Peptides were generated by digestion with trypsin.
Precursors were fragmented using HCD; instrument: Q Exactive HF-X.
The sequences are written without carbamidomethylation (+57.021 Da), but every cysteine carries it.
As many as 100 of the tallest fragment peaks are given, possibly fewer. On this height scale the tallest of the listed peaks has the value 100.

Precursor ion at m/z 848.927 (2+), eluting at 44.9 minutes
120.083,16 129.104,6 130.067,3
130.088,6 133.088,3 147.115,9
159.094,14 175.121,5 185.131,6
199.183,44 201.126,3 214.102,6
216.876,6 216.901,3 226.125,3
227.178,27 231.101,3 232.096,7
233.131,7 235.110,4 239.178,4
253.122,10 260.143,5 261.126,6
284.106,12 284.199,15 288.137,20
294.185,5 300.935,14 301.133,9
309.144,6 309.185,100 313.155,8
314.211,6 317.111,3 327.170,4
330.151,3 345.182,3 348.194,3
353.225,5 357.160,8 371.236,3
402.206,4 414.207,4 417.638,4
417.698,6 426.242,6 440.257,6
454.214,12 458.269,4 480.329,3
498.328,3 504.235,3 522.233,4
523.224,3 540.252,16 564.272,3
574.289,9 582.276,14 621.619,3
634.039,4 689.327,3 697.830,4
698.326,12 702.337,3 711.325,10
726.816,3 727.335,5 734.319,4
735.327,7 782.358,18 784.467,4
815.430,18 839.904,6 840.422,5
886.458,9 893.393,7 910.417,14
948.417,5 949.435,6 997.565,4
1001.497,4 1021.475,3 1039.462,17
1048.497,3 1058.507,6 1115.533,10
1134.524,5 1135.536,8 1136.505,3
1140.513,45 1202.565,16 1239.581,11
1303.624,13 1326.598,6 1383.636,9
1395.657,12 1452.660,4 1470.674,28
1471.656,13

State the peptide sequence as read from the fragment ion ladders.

Precursor: m/z 848.927; charge: 2+; neutral mass: 1695.839 Da.

Series: y; read from: C-terminus; start: water plus a proton (19.018):
y1 147.115: +128.097 = K
y2 294.185: +147.070 = F
y3 454.214: +160.029 = C(+57.02)
y4 582.276: +128.062 = Q
y5 711.325: +129.049 = E
y6 782.358: +71.033 = A
y7 910.417: +128.059 = Q
y8 1039.462: +129.045 = E
y9 1140.513: +101.051 = T
y10 1239.581: +99.068 = V
y12 1383.636: +144.055 = possibly G + S (order not shown)
y13 1470.674: +87.038 = S
From the end of the y ladder to the whole peptide (MH+): 226.17 = a gap consistent with L/I + L/I

Reading from the N-terminal end, the b series starts at a proton (1.007):
b2 227.178: +226.171 = a gap consistent with L/I + L/I
b3 314.211: +87.033 = S
b4 371.236: +57.025 = G
b5 458.269: +87.033 = S

What the steps support is <gap 226.171>SGSVTEQAEQCFK; they leave the rest open.

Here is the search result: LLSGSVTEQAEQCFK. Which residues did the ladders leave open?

The gap of 226.171 is LL, calculated 226.168.
Whole peptide: calculated 1695.814 Da, measured 1695.839.

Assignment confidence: confident, 99%
Fragment annotation:
imm(F): 120.083
y(1)-H2O+: 129.104
y(1)-NH3+: 130.088
y(1)+: 147.115
a(2)+: 199.183
b(2)+: 227.178
internal SGS: 232.096
y(2)+: 294.185
b(3)+: 314.211
internal LSGS: 345.182
b(4)-H2O+: 353.225
b(4)+: 371.236
b(5)-H2O+: 440.257
y(3)+: 454.214
b(5)+: 458.269
y(4)+: 582.276
y(5)+: 711.325
y(6)+: 782.358
y(7)-NH3+: 893.393
y(7)+: 910.417
y(8)+: 1039.462
y(9)+: 1140.513
y(10)+: 1239.581
y(12)+: 1383.636
y(13)-H2O+: 1452.660
y(13)+: 1470.674
Another precursor seems to contribute: WNPYSVDVCPEGGSK (2+, m/z 847.89): b(2)+ 301.133, y(4)+ 348.194, y(6)+ 574.289, y(7)+ 734.319, y(9)+ 948.417, y(11)+ 1134.524